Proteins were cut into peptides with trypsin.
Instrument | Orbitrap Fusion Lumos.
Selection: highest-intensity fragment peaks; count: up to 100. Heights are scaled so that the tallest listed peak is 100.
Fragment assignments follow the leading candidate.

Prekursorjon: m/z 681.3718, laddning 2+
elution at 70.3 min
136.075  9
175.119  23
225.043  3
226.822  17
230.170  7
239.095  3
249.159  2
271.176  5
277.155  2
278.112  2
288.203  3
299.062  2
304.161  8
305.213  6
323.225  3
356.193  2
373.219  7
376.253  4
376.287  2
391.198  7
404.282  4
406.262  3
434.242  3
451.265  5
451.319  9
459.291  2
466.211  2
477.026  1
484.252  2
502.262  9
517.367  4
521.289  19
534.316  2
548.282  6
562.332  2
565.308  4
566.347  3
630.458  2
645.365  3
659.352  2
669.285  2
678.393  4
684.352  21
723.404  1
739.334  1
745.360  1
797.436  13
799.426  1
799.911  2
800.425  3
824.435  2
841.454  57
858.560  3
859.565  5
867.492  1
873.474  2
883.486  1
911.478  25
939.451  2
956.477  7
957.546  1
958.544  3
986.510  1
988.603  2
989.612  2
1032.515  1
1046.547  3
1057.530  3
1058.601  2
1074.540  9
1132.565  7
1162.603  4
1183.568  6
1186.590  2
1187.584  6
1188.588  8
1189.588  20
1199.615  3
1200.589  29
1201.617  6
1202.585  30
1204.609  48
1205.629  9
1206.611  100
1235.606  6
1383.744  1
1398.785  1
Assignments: 175.119 -> y1+, 288.203 -> y2+, 451.265 -> y3+, 565.308 -> y4+, 678.393 -> y5+, 841.454 -> y6+, 956.477 -> y7+, 406.262 -> b1+, 521.289 -> b2+, 684.352 -> b3+, 797.436 -> b4+, 911.478 -> b5+, 1074.540 -> b6+, 271.176 -> y2-NH3+, 434.242 -> y3-NH3+, 548.282 -> y4-NH3+, 824.435 -> y6-NH3+, 939.451 -> y7-NH3+, 883.486 -> a5+, 1046.547 -> a6+, 391.198 -> int YLN, 136.075 -> immonium Y, 305.213 -> intact tag
Leading candidate: (tmtpro)-TDYLNYLR (99%)
Formula: C56[13C]7H97N13[15N]2O18
Calculated mass: 1360.7312 Da
Intensity explained: 35%
Backbone bonds with an ion: 7 of 7
Precursor neutral mass: 1360.729 Da
Residues the ladder does not order: none